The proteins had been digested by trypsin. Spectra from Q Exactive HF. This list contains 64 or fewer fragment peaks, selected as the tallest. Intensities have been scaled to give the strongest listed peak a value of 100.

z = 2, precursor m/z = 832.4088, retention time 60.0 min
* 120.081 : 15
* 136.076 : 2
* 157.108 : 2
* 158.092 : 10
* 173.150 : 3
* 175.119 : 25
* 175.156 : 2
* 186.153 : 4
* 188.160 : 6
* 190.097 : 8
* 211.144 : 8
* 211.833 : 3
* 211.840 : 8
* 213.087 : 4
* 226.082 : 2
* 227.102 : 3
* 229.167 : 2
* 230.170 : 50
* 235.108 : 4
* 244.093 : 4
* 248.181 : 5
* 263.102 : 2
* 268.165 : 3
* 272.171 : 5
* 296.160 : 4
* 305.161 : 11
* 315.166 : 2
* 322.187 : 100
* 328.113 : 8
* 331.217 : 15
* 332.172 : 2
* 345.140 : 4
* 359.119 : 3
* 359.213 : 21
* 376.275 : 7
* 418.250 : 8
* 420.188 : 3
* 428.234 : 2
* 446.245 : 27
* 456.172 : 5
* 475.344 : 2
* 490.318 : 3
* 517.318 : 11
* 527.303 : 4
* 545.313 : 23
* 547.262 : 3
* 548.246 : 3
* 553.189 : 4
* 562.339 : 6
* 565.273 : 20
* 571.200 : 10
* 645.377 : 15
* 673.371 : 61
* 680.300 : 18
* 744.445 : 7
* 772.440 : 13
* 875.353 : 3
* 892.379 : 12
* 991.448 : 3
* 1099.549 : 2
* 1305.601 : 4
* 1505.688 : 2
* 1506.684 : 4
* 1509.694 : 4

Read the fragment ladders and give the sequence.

A precursor at m/z 832.4088 with charge 2+ means a neutral mass of 1662.803 Da.

y fragments, read from the C-terminus, starting with one water and one proton (19.018):
y1 175.119: +156.101 = R
y2 322.187: +147.068 = F
y4 565.273: +243.086 = a gap, perhaps D + Q, or E + N, or G + W
y5 680.300: +115.027 = D
y7 892.379: +212.079 = a gap, perhaps D + P
y8 991.448: +99.069 = V
y? 1305.601: +314.153 = a gap, perhaps Q + W
From the last y ion up to MH+: 358.21 = E with the terminal +229.16

b series, N-terminal end first, starting from the mass of a proton (1.007):
b1 359.213: +358.206 = E with the terminal +229.16
b2 446.245: +87.032 = S
b3 545.313: +99.068 = V
b4 673.371: +128.058 = Q
b5 772.440: +99.069 = V
b? 1099.549: +327.109 = residues left unassigned

Partial sequence: [+229.1629]-ESVQV(212.079 Da)D(243.086 Da)FR.

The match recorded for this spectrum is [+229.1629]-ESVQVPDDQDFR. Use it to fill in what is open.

PD accounts for the 212.079 gap (calc. 212.080).
QD accounts for the 243.086 gap (calc. 243.086).
Its calculated mass is 1662.805 Da, and the precursor gives 1662.803.

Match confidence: 99%
Peak annotations: 175.119 is y1+; 322.187 is y2+; 565.273 is y4+; 680.300 is y5+; 892.379 is y7+; 991.448 is y8+; 1305.601 is y11+; 359.213 is b1+; 446.245 is b2+; 545.313 is b3+; 673.371 is b4+; 772.440 is b5+; 1099.549 is b8+; 157.108 is y1-H2O+; 158.092 is y1-NH3+; 305.161 is y2-NH3+; 420.188 is y3-NH3+; 547.262 is y4-H2O+; 548.246 is y4-NH3+; 875.353 is y7-NH3+; 428.234 is b2-H2O+; 527.303 is b3-H2O+; 331.217 is a1+; 418.250 is a2+; 517.318 is a3+; 645.377 is a4+; 744.445 is a5+; 213.087 is int(PD); 235.108 is int(DF-CO); 244.093 is int(DQ); 263.102 is int(DF); 315.166 is int(SVQ); 328.113 is int(PDD); 359.119 is int(DDQ); 456.172 is int(PDDQ); 571.200 is int(PDDQD); 120.081 is F immonium; 230.170 is cleaved tag